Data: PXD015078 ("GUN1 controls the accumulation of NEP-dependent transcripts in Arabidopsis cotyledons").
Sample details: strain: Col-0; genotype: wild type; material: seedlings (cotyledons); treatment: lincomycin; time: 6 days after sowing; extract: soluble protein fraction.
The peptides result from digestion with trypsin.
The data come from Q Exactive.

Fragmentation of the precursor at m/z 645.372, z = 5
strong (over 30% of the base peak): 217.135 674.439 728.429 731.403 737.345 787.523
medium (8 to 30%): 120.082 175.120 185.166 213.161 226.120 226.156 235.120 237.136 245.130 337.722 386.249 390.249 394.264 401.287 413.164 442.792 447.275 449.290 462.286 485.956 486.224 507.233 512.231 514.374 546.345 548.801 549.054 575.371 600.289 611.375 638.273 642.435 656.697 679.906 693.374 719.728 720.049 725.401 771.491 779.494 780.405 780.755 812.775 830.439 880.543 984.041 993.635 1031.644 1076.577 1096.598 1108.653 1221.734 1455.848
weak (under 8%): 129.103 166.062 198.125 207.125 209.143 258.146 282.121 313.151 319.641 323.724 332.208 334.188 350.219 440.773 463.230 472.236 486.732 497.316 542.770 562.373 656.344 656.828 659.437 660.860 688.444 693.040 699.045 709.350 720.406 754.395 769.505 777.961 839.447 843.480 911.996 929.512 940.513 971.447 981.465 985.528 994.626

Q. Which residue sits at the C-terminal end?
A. Arginine, symbol R.

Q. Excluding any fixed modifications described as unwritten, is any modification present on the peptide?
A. The answer is no.

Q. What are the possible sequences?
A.
1) KPHVLVIPFPQSGHMVPHLDLTHQILLR | 0.99

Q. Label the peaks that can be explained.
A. 120.082 immonium F, 175.120 y1, 185.166 int VL-CO, 198.125 int PQ-CO, 207.125 int PH-CO, 209.143 int HV-CO, 213.161 int VL, 217.135 int PF-CO, 226.120 int PQ, 226.156 b2, 235.120 int PH, 237.136 int HV, 245.130 int PF, 282.121 int SGH, 313.151 int PQS, 334.188 int PHV, 337.722 b6 2+, 350.219 int HVL, 390.249 y6 2+, 394.264 b7 2+, 401.287 y3, 413.164 int SGHM, 440.773 y7 2+, 442.792 b8 2+, 447.275 int PHVL, 449.290 int HVLV, 462.286 b4, 463.230 int PHLD, 485.956 y12 3+, 497.316 y8 2+, 507.233 int PQSGH, 514.374 y4, 546.345 int PHVLV, 575.371 b5, 611.375 y10 2+, 638.273 int PQSGHM, 642.435 y5, 674.439 b6, 679.906 y11 2+, 699.045 y18 3+, 728.429 y12 2+, 731.403 y19 3+, 769.505 b7-H2O, 777.961 y13 2+, 779.494 y6, 787.523 b7, 812.775 y21 3+, 843.480 y14 2+, 880.543 y7, 940.513 y16 2+, 984.041 y17 2+, 993.635 y8, 1031.644 b9, 1096.598 y19 2+, 1108.653 y9, 1221.734 y10, 1455.848 y12

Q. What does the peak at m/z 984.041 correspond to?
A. Ion: y17 2+. m/z: 984.041. Corresponds to the last 17 residues (SGHMVPHLDLTHQILLR), charge 2+.

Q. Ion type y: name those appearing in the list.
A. y1, y3, y4, y5, y6, y7, y8, y9, y10, y11, y12, y13, y14, y16, y17, y18, y19 and y21.

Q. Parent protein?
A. Flavonol 7-O-rhamnosyltransferase (UGT89C1, Q9LNE6), residues 8 to 35 (other genes whose proteins hold it: 2).